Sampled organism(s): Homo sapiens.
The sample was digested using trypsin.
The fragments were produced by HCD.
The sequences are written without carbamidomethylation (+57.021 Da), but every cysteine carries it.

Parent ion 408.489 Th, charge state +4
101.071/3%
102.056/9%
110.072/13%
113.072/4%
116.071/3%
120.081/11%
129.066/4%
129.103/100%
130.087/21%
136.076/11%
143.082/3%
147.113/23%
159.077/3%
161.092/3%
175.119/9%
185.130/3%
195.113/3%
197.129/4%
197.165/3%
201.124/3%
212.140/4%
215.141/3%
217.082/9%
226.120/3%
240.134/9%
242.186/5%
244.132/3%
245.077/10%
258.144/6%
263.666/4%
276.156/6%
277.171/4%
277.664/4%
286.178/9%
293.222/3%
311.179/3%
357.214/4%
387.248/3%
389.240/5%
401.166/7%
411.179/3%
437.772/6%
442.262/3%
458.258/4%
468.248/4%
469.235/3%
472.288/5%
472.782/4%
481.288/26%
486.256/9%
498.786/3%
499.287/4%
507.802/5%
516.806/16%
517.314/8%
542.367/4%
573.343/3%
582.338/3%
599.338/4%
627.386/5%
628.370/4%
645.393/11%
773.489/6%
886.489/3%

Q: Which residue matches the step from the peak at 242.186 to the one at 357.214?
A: Subtraction gives 115.028, which matches the residue mass of aspartate (D) (115.027).

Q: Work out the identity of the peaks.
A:
y1-18 129.103
y8(2+) 481.288
y1 147.113
y1-17 130.087
y9(2+) 516.806
y5 645.393
b4 486.256
imm(E) 102.056
y2-18 258.144
y2 276.156
y7(2+) 437.772
y6 773.489
y9-18(2+) 507.802
y5-18 627.386
y3 389.240
b2 242.186
y8-18(2+) 472.288
b5 599.338
y5-17 628.370
a4 458.258
internal QKLE 499.287
b4-18 468.248
b3 357.214
y6(2+) 387.248
imm(Q) 101.071
y10(2+) 573.343

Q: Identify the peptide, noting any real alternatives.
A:
1. LKDELASTKQKLEK - firm

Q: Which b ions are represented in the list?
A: b2, b3, b4 and b5.

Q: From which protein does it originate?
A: B-cell receptor-associated protein 31 (BCAP31, P51572), residues 191 to 204.

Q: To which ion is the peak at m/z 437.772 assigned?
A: The signal at m/z 437.772 is annotated y7(2+): the last 7 residues (TKQKLEK), charge 2+.